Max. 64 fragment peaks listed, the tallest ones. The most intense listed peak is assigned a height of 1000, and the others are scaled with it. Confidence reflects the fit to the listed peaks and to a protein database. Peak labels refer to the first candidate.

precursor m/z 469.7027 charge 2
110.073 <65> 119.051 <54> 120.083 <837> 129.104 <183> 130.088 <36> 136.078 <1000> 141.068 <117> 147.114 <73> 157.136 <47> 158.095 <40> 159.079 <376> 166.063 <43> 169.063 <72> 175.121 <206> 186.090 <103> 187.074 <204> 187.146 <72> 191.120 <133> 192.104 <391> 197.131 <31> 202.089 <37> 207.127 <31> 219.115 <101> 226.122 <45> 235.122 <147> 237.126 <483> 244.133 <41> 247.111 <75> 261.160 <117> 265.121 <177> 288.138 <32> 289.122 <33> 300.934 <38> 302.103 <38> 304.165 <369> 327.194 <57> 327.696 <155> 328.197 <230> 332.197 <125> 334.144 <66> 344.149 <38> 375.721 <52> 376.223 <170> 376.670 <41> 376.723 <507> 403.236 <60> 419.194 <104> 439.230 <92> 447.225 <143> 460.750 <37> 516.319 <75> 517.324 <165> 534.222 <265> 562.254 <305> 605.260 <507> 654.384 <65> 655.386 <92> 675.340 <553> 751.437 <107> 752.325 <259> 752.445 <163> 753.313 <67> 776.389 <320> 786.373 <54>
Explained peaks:
- 120.083: F immonium
- 158.095: y1-NH3
- 159.079: a2
- 169.063: b2-H2O
- 175.121: y1
- 187.074: b2
- 302.103: internal-ADD
- 304.165: y2
- 334.144: b3
- 376.670: y6++
- 419.194: y3
- 534.222: y4
- 605.260: y5
- 752.325: y6
Peptide matches:
* DAFADDER: 99%
Modified residues: none
Chemical formula: C38H55N11O17
Error: +14.0 ppm
Share of listed intensity explained: 32%
Organism: Leuconostoc gasicomitatum
Measured neutral mass: 937.391 Da
Probably mixed in: YTIDDANK, charge 2, m/z 470.23; its peaks: y1 147.114, y2 261.160, b2 265.121, y3 332.197, y4 447.225, y5 562.254, y6 675.340, y7 776.389

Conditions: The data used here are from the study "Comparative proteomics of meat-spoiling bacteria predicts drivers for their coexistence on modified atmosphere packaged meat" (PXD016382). Sample conditions: material: bacterial cells; medium: meat simulation medium; time: exponential growth phase. The sample was digested using trypsin. The instrument in this experiment was Q Exactive HF-X; ions were fragmented by HCD.